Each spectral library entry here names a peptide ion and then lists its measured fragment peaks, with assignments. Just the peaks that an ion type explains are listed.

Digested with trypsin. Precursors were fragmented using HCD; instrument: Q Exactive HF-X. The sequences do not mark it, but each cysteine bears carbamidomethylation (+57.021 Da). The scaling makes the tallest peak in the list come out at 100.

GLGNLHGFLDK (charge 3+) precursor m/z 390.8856
<peaks>
m_z = 110.0732 | RelativeIntensity = 16 | ion = imm(H)
m_z = 120.0827 | RelativeIntensity = 6 | ion = imm(F)
m_z = 129.1042 | RelativeIntensity = 14 | ion = y1-H2O
m_z = 130.0882 | RelativeIntensity = 14 | ion = y1-NH3
m_z = 143.1200 | RelativeIntensity = 100 | ion = a2
m_z = 147.1149 | RelativeIntensity = 18 | ion = y1
m_z = 171.1153 | RelativeIntensity = 12 | ion = b2
m_z = 172.0741 | RelativeIntensity = 20 | ion = int GN
m_z = 177.1049 | RelativeIntensity = 4 | ion = int GF-CO
m_z = 195.0909 | RelativeIntensity = 2 | ion = int HG
m_z = 200.1426 | RelativeIntensity = 2 | ion = a3
m_z = 205.1000 | RelativeIntensity = 3 | ion = int GF
m_z = 228.1374 | RelativeIntensity = 2 | ion = b3
m_z = 244.1335 | RelativeIntensity = 3 | ion = y2-H2O
m_z = 251.1539 | RelativeIntensity = 3 | ion = int LH
m_z = 262.1435 | RelativeIntensity = 14 | ion = y2
m_z = 285.1599 | RelativeIntensity = 2 | ion = int LGN
m_z = 342.1608 | RelativeIntensity = 3 | ion = int HGF
m_z = 358.6947 | RelativeIntensity = 12 | ion = y6 2+
m_z = 375.2296 | RelativeIntensity = 4 | ion = y3
m_z = 415.2379 | RelativeIntensity = 6 | ion = y7 2+
m_z = 422.2202 | RelativeIntensity = 7 | ion = int GNLH
m_z = 455.2435 | RelativeIntensity = 4 | ion = int LHGF
m_z = 472.2610 | RelativeIntensity = 3 | ion = y8 2+
m_z = 491.7648 | RelativeIntensity = 2 | ion = y9-H2O 2+
m_z = 492.2578 | RelativeIntensity = 5 | ion = y9-NH3 2+
m_z = 500.7709 | RelativeIntensity = 29 | ion = y9 2+
m_z = 522.2996 | RelativeIntensity = 3 | ion = y4
m_z = 579.3220 | RelativeIntensity = 21 | ion = y5
m_z = 698.3727 | RelativeIntensity = 2 | ion = y6-H2O
m_z = 716.3828 | RelativeIntensity = 16 | ion = y6
m_z = 829.4672 | RelativeIntensity = 3 | ion = y7
</peaks>
Assignment confidence: confident

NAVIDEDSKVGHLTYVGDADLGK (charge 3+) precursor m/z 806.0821
<peaks>
m_z = 129.1043 | RelativeIntensity = 8 | ion = y1-H2O
m_z = 147.1149 | RelativeIntensity = 10 | ion = y1
m_z = 158.0947 | RelativeIntensity = 40 | ion = a2
m_z = 171.1154 | RelativeIntensity = 4 | ion = int AV
m_z = 185.1673 | RelativeIntensity = 11 | ion = int VI-CO
m_z = 186.0900 | RelativeIntensity = 71 | ion = b2
m_z = 204.1374 | RelativeIntensity = 15 | ion = y2
m_z = 213.1630 | RelativeIntensity = 5 | ion = int VI
m_z = 257.1646 | RelativeIntensity = 13 | ion = a3
m_z = 267.1488 | RelativeIntensity = 5 | ion = b3-H2O
m_z = 268.1318 | RelativeIntensity = 8 | ion = b3-NH3
m_z = 285.1597 | RelativeIntensity = 100 | ion = b3
m_z = 317.2228 | RelativeIntensity = 25 | ion = y3
m_z = 398.2462 | RelativeIntensity = 6 | ion = b4
m_z = 414.2393 | RelativeIntensity = 6 | ion = y4-H2O
m_z = 432.2514 | RelativeIntensity = 57 | ion = y4
m_z = 503.2896 | RelativeIntensity = 13 | ion = y5
m_z = 633.3198 | RelativeIntensity = 4 | ion = b12 2+
m_z = 675.3405 | RelativeIntensity = 19 | ion = y7
m_z = 711.3676 | RelativeIntensity = 4 | ion = y20 3+
m_z = 744.3896 | RelativeIntensity = 6 | ion = y21 3+
m_z = 774.4087 | RelativeIntensity = 11 | ion = y8
m_z = 800.4083 | RelativeIntensity = 4 | ion = precursor-NH3 3+
m_z = 830.4506 | RelativeIntensity = 10 | ion = y16 2+
m_z = 887.9666 | RelativeIntensity = 8 | ion = y17 2+
m_z = 937.4695 | RelativeIntensity = 10 | ion = y9
m_z = 943.4834 | RelativeIntensity = 5 | ion = y18-H2O 2+
m_z = 952.4888 | RelativeIntensity = 12 | ion = y18 2+
m_z = 1000.9955 | RelativeIntensity = 5 | ion = y19-H2O 2+
m_z = 1010.0017 | RelativeIntensity = 38 | ion = y19 2+
m_z = 1038.5244 | RelativeIntensity = 17 | ion = y10
m_z = 1057.5386 | RelativeIntensity = 6 | ion = y20-H2O 2+
m_z = 1066.5444 | RelativeIntensity = 54 | ion = y20 2+
m_z = 1071.5399 | RelativeIntensity = 3 | ion = b10
m_z = 1116.0844 | RelativeIntensity = 16 | ion = y21 2+
m_z = 1151.6068 | RelativeIntensity = 9 | ion = y11
m_z = 1345.6899 | RelativeIntensity = 8 | ion = y13
</peaks>
Assignment confidence: confident

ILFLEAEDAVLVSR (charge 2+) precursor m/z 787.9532
<peaks>
m_z = 120.0826 | RelativeIntensity = 43 | ion = imm(F)
m_z = 175.1222 | RelativeIntensity = 11 | ion = y1
m_z = 199.1832 | RelativeIntensity = 61 | ion = a2
m_z = 215.1409 | RelativeIntensity = 9 | ion = int LE-CO
m_z = 227.1785 | RelativeIntensity = 100 | ion = b2
m_z = 233.1680 | RelativeIntensity = 37 | ion = int LF-CO
m_z = 243.1366 | RelativeIntensity = 13 | ion = int LE
m_z = 261.1630 | RelativeIntensity = 34 | ion = int LF
m_z = 262.1544 | RelativeIntensity = 21 | ion = y2
m_z = 314.1757 | RelativeIntensity = 5 | ion = int LEA
m_z = 361.2245 | RelativeIntensity = 16 | ion = y3
m_z = 374.2487 | RelativeIntensity = 59 | ion = b3
m_z = 390.2081 | RelativeIntensity = 20 | ion = int FLE
m_z = 461.2439 | RelativeIntensity = 7 | ion = int FLEA
m_z = 474.3101 | RelativeIntensity = 24 | ion = y4
m_z = 503.2924 | RelativeIntensity = 11 | ion = int LFLE
m_z = 573.3824 | RelativeIntensity = 11 | ion = y5
m_z = 644.4167 | RelativeIntensity = 26 | ion = y6
m_z = 759.4474 | RelativeIntensity = 30 | ion = y7
m_z = 888.4900 | RelativeIntensity = 40 | ion = y8
m_z = 959.5283 | RelativeIntensity = 76 | ion = y9
m_z = 1070.5602 | RelativeIntensity = 10 | ion = y10-H2O
m_z = 1088.5728 | RelativeIntensity = 83 | ion = y10
m_z = 1201.6554 | RelativeIntensity = 50 | ion = y11
m_z = 1348.7295 | RelativeIntensity = 43 | ion = y12
</peaks>
Assignment confidence: confident

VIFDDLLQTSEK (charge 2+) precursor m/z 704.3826
<peaks>
m_z = 120.0827 | RelativeIntensity = 16 | ion = imm(F)
m_z = 129.1044 | RelativeIntensity = 4 | ion = y1-H2O
m_z = 147.1146 | RelativeIntensity = 3 | ion = y1
m_z = 185.1675 | RelativeIntensity = 100 | ion = a2
m_z = 201.1263 | RelativeIntensity = 4 | ion = int DL-CO
m_z = 213.1628 | RelativeIntensity = 40 | ion = b2
m_z = 229.1220 | RelativeIntensity = 7 | ion = int DL
m_z = 235.1103 | RelativeIntensity = 4 | ion = int FD-CO
m_z = 263.1066 | RelativeIntensity = 5 | ion = int FD
m_z = 342.2077 | RelativeIntensity = 4 | ion = int DLL
m_z = 363.1919 | RelativeIntensity = 6 | ion = y3
m_z = 378.1344 | RelativeIntensity = 12 | ion = int FDD
m_z = 446.1960 | RelativeIntensity = 3 | ion = int QTSE
m_z = 457.2502 | RelativeIntensity = 5 | ion = b4-H2O
m_z = 464.2408 | RelativeIntensity = 16 | ion = y4
m_z = 491.2192 | RelativeIntensity = 6 | ion = int IFDD
m_z = 575.2737 | RelativeIntensity = 5 | ion = y5-NH3
m_z = 592.3021 | RelativeIntensity = 14 | ion = y5
m_z = 687.3788 | RelativeIntensity = 3 | ion = y6-H2O
m_z = 818.4715 | RelativeIntensity = 9 | ion = y7
m_z = 933.5018 | RelativeIntensity = 13 | ion = y8
m_z = 1048.5293 | RelativeIntensity = 21 | ion = y9
m_z = 1177.5917 | RelativeIntensity = 3 | ion = y10-H2O
m_z = 1195.6003 | RelativeIntensity = 58 | ion = y10
m_z = 1308.6959 | RelativeIntensity = 3 | ion = y11
</peaks>
Assignment confidence: confident

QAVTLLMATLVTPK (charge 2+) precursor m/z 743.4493
<peaks>
m_z = 129.1041 | RelativeIntensity = 33 | ion = y1-H2O
m_z = 147.1149 | RelativeIntensity = 31 | ion = y1
m_z = 172.1103 | RelativeIntensity = 45 | ion = a2
m_z = 182.0947 | RelativeIntensity = 33 | ion = b2-H2O
m_z = 200.1057 | RelativeIntensity = 80 | ion = b2
m_z = 244.1685 | RelativeIntensity = 83 | ion = y2
m_z = 281.1665 | RelativeIntensity = 31 | ion = b3-H2O
m_z = 282.1471 | RelativeIntensity = 23 | ion = b3-NH3
m_z = 299.1757 | RelativeIntensity = 90 | ion = b3
m_z = 345.2180 | RelativeIntensity = 71 | ion = y3
m_z = 496.2841 | RelativeIntensity = 23 | ion = b5-NH3
m_z = 658.4235 | RelativeIntensity = 25 | ion = y6
m_z = 729.4592 | RelativeIntensity = 47 | ion = y7
m_z = 734.4465 | RelativeIntensity = 60 | ion = precursor-H2O 2+
m_z = 860.5018 | RelativeIntensity = 100 | ion = y8
m_z = 973.5880 | RelativeIntensity = 100 | ion = y9
m_z = 1086.6815 | RelativeIntensity = 30 | ion = y10
m_z = 1187.7278 | RelativeIntensity = 68 | ion = y11
m_z = 1286.7959 | RelativeIntensity = 26 | ion = y12
</peaks>
Assignment confidence: confident